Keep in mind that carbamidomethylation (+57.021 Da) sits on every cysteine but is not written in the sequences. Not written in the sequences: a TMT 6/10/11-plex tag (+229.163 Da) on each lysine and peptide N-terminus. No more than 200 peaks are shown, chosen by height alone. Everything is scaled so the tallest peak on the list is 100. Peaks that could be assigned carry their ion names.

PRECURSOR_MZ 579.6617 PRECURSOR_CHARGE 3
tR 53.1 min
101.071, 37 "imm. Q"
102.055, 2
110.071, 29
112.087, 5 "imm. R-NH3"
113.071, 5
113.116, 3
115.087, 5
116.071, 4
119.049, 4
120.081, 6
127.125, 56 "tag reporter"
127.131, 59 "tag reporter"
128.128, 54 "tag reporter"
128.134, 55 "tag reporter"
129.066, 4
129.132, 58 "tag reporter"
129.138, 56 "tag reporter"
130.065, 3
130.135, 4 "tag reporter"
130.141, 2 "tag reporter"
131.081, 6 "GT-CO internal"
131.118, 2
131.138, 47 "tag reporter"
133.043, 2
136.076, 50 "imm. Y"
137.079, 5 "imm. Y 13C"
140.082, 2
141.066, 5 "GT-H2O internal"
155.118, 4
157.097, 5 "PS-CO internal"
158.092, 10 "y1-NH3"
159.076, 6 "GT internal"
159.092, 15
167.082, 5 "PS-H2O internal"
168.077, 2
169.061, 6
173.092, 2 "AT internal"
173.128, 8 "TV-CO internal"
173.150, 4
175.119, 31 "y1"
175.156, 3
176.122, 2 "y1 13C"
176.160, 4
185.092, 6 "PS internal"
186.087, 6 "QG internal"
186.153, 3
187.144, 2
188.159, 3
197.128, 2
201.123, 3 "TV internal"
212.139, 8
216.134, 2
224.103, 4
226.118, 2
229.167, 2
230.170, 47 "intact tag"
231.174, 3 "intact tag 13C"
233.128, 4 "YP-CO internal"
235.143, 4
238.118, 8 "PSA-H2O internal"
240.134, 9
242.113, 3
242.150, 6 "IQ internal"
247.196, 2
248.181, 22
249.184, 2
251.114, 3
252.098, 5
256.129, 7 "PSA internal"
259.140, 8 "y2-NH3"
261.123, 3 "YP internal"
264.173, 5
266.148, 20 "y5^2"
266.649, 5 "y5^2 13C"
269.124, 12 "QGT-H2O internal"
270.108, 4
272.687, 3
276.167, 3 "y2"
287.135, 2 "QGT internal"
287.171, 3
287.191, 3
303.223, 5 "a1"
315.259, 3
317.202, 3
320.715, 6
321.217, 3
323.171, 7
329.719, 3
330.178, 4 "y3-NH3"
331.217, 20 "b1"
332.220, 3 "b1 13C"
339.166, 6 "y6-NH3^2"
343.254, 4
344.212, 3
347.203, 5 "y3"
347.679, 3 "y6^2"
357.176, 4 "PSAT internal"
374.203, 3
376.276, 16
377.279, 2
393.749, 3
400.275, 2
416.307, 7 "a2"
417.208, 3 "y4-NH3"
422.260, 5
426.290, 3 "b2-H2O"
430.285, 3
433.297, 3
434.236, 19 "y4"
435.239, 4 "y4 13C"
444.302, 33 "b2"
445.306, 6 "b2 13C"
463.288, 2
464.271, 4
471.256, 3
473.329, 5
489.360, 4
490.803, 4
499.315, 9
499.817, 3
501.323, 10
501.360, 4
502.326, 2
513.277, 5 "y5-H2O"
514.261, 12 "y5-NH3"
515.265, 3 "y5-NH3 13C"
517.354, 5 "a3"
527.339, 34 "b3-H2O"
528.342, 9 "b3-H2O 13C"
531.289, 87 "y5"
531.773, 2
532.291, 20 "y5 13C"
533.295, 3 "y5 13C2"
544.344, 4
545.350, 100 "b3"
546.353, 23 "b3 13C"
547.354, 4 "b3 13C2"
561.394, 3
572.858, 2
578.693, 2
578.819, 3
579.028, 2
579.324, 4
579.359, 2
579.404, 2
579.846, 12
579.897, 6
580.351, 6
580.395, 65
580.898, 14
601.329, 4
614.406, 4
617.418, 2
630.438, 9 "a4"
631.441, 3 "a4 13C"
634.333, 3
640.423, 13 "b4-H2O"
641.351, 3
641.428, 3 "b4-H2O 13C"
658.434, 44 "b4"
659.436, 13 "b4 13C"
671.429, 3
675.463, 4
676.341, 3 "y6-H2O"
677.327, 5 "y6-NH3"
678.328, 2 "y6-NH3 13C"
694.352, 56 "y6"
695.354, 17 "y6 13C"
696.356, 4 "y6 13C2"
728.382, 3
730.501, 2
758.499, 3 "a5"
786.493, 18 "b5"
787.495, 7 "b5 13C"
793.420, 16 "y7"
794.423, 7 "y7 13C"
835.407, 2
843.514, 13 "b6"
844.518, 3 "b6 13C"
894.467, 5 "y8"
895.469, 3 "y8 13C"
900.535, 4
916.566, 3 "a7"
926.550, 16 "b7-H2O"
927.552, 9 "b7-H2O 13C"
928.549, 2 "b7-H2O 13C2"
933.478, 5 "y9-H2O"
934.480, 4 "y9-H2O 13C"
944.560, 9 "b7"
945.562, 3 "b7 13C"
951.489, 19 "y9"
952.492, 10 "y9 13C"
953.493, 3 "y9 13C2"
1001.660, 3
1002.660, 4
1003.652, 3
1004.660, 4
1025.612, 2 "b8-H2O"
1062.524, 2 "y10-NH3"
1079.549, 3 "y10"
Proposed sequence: TITIQGTVYPSATR, very strong
Modified residues: only the fixed ones
Elemental formula: C74[13C]4H130N19[15N]O24
Calculated mass: 1735.9671 Da
Precursor error: -2.2 ppm
Intensity explained: 75%
Bond coverage: 13 of 13
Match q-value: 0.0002
Protein: Galectin (lgals9l3, I3KBZ5)
Observed mass: 1735.963 Da

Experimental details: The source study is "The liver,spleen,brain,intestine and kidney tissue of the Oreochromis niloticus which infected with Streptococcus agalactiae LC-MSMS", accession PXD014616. Organism of origin: Oreochromis niloticus niloticus. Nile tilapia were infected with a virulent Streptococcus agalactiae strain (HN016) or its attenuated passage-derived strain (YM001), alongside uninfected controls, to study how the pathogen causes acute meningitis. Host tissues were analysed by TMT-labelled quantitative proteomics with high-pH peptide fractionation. The sample: fraction: 10. The digest was prepared with trypsin. Instrument: Q Exactive; fragmentation: HCD.